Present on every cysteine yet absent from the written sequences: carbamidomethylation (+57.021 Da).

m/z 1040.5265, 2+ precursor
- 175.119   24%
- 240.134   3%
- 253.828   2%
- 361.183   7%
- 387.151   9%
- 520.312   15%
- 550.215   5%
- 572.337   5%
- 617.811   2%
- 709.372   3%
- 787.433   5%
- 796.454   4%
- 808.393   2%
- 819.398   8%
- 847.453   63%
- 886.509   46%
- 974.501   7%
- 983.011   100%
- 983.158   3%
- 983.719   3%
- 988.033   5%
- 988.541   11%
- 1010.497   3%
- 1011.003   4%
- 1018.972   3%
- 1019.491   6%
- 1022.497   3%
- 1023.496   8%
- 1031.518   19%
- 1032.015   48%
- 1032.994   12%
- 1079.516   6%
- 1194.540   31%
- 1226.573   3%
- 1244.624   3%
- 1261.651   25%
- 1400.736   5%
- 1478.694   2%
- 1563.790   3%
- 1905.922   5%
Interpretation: DGVDYIRPYDVANLKGER (confidence 0.99)
Mods: none
Elemental formula: C91H142N26O30
Calculated mass: 2079.0385 Da
Explained intensity: 80%
Bonds covered: 10 of 17
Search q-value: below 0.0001
Source protein: Proteasome subunit beta (NEMVEDRAFT_v1g127396, A7SQB6)
Residues: 197-214
Protein's organism: Nematostella vectensis
Order not fixed by the main ion series: G2-D4, I6-R7, P8-Y9, A12-N13, L14-K15, G16-E17
Marked peaks: 175.119 is y1 | 361.183 is y3 | 387.151 is b4 | 550.215 is b5 | 787.433 is y7 | 819.398 is b7 | 847.453 is y14++ | 886.509 is y8 | 974.501 is y17-NH3++ | 983.011 is y17++ | 1031.518 is prec-H2O++ | 1032.015 is prec-NH3++ | 1079.516 is b9 | 1194.540 is b10 | 1244.624 is y11-NH3 | 1261.651 is y11 | 1400.736 is y12-NH3 | 1478.694 is b13 | 1905.922 is b17

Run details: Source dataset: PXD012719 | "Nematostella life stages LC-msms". Organism of origin: Nematostella vectensis. The digestion used trypsin. These are HCD spectra acquired on Q Exactive.